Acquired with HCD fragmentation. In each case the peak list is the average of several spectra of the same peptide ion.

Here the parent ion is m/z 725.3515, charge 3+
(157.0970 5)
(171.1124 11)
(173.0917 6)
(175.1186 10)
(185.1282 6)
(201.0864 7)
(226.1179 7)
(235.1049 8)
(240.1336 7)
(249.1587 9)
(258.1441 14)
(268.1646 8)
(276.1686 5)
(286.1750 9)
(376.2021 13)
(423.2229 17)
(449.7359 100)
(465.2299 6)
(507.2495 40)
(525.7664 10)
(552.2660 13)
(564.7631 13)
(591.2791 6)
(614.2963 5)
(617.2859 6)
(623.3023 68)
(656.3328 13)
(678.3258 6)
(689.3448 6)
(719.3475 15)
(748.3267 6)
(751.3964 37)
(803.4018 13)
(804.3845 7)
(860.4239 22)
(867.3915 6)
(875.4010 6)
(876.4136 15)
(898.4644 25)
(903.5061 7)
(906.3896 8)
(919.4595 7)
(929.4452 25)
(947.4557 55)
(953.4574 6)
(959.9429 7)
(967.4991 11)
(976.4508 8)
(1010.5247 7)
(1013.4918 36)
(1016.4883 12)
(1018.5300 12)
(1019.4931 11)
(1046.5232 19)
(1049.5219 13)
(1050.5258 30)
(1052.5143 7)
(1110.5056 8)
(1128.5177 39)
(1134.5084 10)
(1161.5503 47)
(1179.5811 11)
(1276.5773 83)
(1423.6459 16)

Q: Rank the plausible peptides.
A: {"AAIERDFGSVDN(deam)FKAEFEK": "firm"}

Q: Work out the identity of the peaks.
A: 173.0917 [internal-AE-CO]; 185.1282 [internal-AI]; 201.0864 [internal-AE]; 258.1441 [y2-H2O]; 276.1686 [internal-FK]; 376.2021 [y6^2]; 423.2229 [y3]; 449.7359 [y7^2]; 465.2299 [b9-H2O^2]; 507.2495 [y8^2]; 552.2660 [y4]; 564.7631 [y9^2]; 614.2963 [y10^2]; 623.3023 [y5]; 656.3328 [b6]; 719.3475 [parent-H2O^3]; 751.3964 [y6]; 803.4018 [b7]; 860.4239 [b8]; 876.4136 [b16^2]; 898.4644 [y7]; 919.4595 [a9]; 929.4452 [b9-H2O]; 947.4557 [b9]; 959.9429 [y16^2]; 1013.4918 [y8]; 1016.4883 [y17^2]; 1018.5300 [a10]; 1046.5232 [b10]; 1110.5056 [y9-H2O]; 1128.5177 [y9]; 1161.5503 [b11]; 1276.5773 [b12]; 1423.6459 [b13]

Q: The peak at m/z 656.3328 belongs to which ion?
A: The annotation at m/z 656.3328 is b6, which stands for the first 6 residues (AAIERD), charge 1+.